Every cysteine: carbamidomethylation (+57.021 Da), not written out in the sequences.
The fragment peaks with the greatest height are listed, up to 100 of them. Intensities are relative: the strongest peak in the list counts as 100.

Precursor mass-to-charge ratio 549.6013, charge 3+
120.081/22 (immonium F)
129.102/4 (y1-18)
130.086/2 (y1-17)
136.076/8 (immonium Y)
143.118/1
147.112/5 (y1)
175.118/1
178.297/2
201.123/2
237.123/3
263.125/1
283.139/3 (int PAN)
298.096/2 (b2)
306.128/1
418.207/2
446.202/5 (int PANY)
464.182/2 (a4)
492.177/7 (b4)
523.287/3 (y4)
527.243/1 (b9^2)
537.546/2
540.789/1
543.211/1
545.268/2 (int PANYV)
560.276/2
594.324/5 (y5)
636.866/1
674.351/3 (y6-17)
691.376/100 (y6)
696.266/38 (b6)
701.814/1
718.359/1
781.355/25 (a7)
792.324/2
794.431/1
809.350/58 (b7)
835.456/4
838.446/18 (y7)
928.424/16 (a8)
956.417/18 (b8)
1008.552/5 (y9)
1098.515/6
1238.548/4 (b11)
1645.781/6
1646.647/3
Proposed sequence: CHGHFGLFPANYVK - 99%
PTMs: only the fixed ones
Elemental formula: C77H107N21O18S
Calculated monoisotopic mass: 1645.7824 Da
Explained intensity: 89%
Cleavages seen: 10 of 13
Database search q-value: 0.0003
Protein's organism: Homo sapiens
Order not fixed by the main ion series: C1-H2, G3-H4, Y12-V13

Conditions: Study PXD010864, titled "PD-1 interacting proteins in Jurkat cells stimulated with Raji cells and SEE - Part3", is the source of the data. Species sampled: Homo sapiens. Sample details: strain: Jurkat T cells with Raji B cells; material: cell lysate; extract: Strep-Tactin affinity purification of PD-1 complexes. The protease here was trypsin. Mass spectrometer: Orbitrap Fusion Lumos. These are deconvoluted peaks, so an ion of higher charge, the precursor included, can appear at its 1+ m/z.